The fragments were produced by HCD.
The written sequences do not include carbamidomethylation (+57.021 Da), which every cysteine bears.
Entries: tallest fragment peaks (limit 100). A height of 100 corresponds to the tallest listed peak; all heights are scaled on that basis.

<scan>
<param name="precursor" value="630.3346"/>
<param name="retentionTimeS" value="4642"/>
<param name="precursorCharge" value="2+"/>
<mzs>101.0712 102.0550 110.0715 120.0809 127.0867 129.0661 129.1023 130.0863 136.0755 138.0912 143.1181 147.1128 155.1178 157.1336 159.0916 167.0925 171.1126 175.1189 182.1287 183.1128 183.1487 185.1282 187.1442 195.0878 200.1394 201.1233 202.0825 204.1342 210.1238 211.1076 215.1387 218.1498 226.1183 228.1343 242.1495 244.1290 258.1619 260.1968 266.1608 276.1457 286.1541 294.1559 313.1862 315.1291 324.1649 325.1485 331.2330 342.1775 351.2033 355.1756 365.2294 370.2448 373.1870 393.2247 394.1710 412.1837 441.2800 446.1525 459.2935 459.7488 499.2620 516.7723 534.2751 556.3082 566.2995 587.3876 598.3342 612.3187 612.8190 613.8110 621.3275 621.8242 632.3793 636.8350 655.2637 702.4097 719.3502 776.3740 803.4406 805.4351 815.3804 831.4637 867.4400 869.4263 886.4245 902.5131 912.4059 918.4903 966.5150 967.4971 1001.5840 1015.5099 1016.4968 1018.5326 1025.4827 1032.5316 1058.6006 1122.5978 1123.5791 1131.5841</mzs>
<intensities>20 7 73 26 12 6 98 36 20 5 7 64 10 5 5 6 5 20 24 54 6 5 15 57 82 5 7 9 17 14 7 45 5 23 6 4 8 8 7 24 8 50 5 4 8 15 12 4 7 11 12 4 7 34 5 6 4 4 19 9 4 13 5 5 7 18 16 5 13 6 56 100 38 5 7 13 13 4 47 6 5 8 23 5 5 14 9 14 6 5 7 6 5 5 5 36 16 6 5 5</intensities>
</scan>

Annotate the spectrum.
[(101.0712, "a1"), (102.0550, "imm. E"), (129.0661, "internal GA"), (129.1023, "y1-H2O"), (130.0863, "y1-NH3"), (147.1128, "y1"), (157.1336, "internal AL-CO"), (185.1282, "internal AL"), (200.1394, "a2"), (201.1233, "y2-NH3"), (202.0825, "internal NS"), (210.1238, "b2-H2O"), (211.1076, "b2-NH3"), (218.1498, "y2"), (228.1343, "b2"), (242.1495, "internal GAL"), (244.1290, "internal DK"), (313.1862, "internal GALA"), (324.1649, "b3-H2O"), (325.1485, "b3-NH3"), (331.2330, "y3"), (342.1775, "b3"), (370.2448, "internal KGAL"), (412.1837, "b4-NH3"), (446.1525, "internal NSED"), (459.2935, "y5"), (459.7488, "y9++"), (516.7723, "y10++"), (566.2995, "y11++"), (587.3876, "y6"), (621.3275, "parent-H2O++"), (621.8242, "parent-NH3++"), (655.2637, "b6-H2O"), (702.4097, "y7"), (831.4637, "y8"), (912.4059, "b9-NH3"), (918.4903, "y9"), (1015.5099, "y10-NH3"), (1025.4827, "b10-NH3"), (1032.5316, "y10")]

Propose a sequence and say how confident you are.
QVNSEDKGALAK
Confidence: secure